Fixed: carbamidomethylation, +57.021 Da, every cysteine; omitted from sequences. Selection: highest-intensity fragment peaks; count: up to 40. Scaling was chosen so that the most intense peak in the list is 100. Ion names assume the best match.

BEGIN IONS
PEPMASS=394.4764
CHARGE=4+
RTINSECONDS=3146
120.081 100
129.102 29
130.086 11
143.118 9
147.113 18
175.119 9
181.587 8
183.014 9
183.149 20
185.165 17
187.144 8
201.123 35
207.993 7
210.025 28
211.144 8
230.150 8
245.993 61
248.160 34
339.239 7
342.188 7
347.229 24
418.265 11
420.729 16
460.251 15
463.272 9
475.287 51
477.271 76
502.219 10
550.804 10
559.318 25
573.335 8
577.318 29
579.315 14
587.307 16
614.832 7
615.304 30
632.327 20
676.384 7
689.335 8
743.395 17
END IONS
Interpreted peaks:
147.113 → y1 +K
248.160 → y2 +T
347.229 → y3 +V
418.265 → y4 +A
475.287 → y5 +G
342.188 → b3 +RGQ
502.219 → b4 +C
615.304 → b5 +I
743.395 → b6 +K
420.729 → b7++ +P
477.271 → b8++ +L
550.804 → b9++ +F
579.315 → b10++ +G
614.832 → b11++ +A
129.102 → y1-H2O
130.086 → y1-NH3
230.150 → y2-H2O
201.123 → y4-NH3++
587.307 → a5
183.149 → PL-CO internal
211.144 → PL internal
339.239 → IKP internal
120.081 → immonium F
Candidates, best first: {"RGQCIKPLFGAVTK": "99%"}
Chemical formula: C70H119N21O18S | Error: +0.1 ppm | Bond coverage: 11 of 13 | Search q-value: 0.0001 | Protein: Fibrillin-1 (FBN1, P35555) | Measured neutral mass: 1573.876 Da | Residues whose order the peaks leave open: R1-Q3

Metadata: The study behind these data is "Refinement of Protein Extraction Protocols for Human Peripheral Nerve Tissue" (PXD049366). Organism(s): Homo sapiens. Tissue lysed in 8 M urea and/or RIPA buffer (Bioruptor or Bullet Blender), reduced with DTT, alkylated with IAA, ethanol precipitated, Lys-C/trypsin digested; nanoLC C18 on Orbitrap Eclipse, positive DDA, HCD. Sample conditions: material: sural nerve tissue, fresh frozen; extract: RIPA buffer then 8 M urea, Bullet Blender; dose: 600 µg tissue. Cleaved with trypsin. Peptides were fragmented with HCD and the spectra were recorded on Orbitrap Eclipse.